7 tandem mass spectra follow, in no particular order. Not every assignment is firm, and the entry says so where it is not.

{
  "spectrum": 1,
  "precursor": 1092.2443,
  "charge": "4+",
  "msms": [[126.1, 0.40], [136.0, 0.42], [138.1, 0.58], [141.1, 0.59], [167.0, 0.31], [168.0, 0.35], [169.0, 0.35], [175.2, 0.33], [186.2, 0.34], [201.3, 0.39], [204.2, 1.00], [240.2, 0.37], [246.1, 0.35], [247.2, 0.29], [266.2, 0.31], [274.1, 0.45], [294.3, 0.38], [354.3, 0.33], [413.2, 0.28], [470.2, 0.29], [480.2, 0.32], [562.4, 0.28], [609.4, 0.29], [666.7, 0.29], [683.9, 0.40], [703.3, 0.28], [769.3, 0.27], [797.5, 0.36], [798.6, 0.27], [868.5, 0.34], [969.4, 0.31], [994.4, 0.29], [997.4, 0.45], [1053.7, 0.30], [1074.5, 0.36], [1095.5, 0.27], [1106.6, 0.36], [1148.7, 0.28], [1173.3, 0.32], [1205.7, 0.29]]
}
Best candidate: no confident match

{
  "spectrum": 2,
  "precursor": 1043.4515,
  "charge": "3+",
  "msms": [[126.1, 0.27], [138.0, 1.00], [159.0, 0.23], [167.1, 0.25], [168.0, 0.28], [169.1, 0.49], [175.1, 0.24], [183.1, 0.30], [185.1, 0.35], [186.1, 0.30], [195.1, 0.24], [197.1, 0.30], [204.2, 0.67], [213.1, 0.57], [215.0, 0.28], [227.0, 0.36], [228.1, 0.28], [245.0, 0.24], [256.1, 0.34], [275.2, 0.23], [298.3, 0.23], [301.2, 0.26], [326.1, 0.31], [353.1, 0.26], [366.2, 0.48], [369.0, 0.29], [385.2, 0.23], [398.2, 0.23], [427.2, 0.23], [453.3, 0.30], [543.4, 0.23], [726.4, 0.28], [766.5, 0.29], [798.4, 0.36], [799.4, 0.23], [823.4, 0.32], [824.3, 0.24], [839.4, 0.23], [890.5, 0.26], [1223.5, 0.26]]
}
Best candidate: not identified

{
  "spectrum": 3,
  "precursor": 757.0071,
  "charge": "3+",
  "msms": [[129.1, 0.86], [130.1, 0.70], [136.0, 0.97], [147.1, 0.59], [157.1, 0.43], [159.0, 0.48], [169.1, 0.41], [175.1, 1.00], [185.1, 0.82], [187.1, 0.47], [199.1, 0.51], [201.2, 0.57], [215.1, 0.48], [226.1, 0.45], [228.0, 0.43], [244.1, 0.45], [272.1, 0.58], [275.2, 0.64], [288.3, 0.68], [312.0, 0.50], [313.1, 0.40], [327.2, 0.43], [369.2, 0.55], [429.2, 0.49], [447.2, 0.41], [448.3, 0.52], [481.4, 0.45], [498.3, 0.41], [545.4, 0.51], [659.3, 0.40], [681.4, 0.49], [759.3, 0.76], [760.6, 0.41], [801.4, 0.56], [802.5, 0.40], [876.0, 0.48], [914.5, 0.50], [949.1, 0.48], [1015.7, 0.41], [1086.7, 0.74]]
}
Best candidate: not identified

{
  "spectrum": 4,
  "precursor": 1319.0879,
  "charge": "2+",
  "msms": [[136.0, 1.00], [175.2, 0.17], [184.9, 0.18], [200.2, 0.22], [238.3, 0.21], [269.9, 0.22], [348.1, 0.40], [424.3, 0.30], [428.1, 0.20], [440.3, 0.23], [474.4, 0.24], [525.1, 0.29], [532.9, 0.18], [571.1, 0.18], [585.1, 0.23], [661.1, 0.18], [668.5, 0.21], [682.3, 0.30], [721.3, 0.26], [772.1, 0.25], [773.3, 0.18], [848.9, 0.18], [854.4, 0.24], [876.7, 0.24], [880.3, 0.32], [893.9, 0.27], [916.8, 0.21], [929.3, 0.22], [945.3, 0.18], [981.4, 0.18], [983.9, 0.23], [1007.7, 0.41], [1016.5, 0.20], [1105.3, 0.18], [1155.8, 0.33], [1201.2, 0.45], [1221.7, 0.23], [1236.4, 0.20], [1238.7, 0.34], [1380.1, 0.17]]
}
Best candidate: no reliable match

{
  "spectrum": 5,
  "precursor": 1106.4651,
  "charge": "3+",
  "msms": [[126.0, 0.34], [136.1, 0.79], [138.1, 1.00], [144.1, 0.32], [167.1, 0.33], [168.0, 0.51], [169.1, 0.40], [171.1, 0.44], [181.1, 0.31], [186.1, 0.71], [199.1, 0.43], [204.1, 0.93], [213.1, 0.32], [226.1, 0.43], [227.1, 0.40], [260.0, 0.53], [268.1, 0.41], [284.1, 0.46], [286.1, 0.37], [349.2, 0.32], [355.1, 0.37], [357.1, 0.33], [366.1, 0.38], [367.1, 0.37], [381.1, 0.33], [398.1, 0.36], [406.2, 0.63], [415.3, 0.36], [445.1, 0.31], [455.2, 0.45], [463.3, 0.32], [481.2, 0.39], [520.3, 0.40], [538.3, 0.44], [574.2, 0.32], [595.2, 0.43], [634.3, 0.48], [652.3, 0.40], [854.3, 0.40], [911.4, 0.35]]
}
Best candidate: no reliable match

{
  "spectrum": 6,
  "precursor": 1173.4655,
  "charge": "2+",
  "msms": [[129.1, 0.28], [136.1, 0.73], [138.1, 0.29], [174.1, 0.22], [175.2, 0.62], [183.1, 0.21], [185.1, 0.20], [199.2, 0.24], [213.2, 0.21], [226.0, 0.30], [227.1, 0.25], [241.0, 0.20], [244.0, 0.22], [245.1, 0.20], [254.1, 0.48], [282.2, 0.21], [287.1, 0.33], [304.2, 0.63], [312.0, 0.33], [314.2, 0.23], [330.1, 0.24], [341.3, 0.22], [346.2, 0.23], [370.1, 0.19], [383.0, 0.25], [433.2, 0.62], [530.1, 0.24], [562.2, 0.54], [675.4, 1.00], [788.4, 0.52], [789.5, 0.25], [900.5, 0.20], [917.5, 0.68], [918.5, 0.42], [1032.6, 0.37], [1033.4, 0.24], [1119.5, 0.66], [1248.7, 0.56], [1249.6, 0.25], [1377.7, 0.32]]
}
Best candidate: (ac)-MLDPS(ph)SSEEESDEILEEER (about even); else (ac)-MLDPSS(ph)SEEESDEILEEER (less likely); else (ac)-MLDPSSS(ph)EEESDEILEEER (less likely)
The site of the modification is ambiguous.
Source protein: Calcium-dependent secretion activator 1 (Cadps, Q80TJ1)
Assigned peaks under the best match: [(675.4, "y5"), (917.5, "y7"), (1119.5, "y9"), (304.2, "y2"), (175.2, "y1"), (433.2, "y3"), (1248.7, "y10"), (562.2, "y4"), (788.4, "y6"), (918.5, "y7 isotope"), (1032.6, "y8"), (287.1, "b2"), (1377.7, "y11"), (1249.6, "y10 isotope"), (789.5, "y6 isotope"), (1033.4, "y8 isotope"), (174.1, "b1"), (900.5, "y7-NH3")]

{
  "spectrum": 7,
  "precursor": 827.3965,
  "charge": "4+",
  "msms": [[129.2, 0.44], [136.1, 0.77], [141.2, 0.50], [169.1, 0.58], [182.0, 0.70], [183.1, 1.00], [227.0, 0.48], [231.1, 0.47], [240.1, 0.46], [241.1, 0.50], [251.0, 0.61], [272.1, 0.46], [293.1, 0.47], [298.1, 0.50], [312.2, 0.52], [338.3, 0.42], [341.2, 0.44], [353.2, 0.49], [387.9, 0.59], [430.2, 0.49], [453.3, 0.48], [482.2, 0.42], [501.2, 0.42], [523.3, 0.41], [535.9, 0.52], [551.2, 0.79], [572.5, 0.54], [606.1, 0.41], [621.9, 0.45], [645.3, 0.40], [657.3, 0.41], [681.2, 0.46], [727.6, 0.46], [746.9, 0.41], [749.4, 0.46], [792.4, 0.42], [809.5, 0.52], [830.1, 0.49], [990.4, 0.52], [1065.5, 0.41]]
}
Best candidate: not identified

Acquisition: The sample under study is from Mus musculus. Instrument used: Orbitrap Fusion Lumos. Expect fragment mass errors of up to 0.5 m/z.